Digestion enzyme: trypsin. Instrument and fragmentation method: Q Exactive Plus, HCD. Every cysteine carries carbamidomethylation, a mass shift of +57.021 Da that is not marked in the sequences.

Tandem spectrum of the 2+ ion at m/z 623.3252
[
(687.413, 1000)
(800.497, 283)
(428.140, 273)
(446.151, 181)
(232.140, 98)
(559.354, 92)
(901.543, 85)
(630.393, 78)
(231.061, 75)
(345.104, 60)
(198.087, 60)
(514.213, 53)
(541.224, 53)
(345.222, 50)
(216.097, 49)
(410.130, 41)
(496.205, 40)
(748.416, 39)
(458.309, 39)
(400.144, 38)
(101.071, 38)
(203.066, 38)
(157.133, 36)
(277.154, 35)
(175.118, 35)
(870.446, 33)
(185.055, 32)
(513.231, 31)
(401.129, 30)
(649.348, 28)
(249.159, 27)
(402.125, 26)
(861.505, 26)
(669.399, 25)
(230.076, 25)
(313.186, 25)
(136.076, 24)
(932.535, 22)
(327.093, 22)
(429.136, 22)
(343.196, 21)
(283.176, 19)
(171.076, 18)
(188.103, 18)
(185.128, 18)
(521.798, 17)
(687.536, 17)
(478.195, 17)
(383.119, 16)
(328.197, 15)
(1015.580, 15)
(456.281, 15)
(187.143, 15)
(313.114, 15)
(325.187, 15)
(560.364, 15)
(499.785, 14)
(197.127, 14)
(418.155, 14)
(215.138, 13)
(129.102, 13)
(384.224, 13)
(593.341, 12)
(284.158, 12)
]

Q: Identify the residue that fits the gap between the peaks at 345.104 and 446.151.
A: The difference is 101.047, which corresponds to threonine (T), residue mass 101.048.

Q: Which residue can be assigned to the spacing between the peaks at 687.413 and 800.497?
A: Peak-to-peak difference 113.084; matches leucine or isoleucine (L/I), residue mass 113.084.

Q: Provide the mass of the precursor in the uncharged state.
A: A neutral mass of 1244.636 Da follows from (m/z − 1.00728) × 2.

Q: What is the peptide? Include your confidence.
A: DDNTIGATLIGR
Probability correct: 99%

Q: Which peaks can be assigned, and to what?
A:
175.118  y1
232.140  y2
345.222  y3
458.309  y4
559.354  y5
630.393  y6
687.413  y7
800.497  y8
901.543  y9
1015.580  y10
231.061  b2
345.104  b3
446.151  b4
328.197  y3-NH3
669.399  y7-H2O
499.785  y10-NH3^2+
327.093  b3-H2O
428.140  b4-H2O
541.224  b5-H2O
203.066  a2
418.155  a4
187.143  TI-CO internal
188.103  NT-CO internal
197.127  TI-H2O internal
198.087  NT-H2O internal
215.138  TI internal
216.097  NT internal
230.076  DN internal
343.196  TIGA internal

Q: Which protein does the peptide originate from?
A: Phospholipase D (Mp_3g10710, A0AAF6AZG3), residues 101 to 112 (other genes whose proteins hold it: 1).

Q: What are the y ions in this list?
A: y1, y2, y3, y4, y5, y6, y7, y8, y9 and y10.

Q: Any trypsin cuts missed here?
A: Count: 0.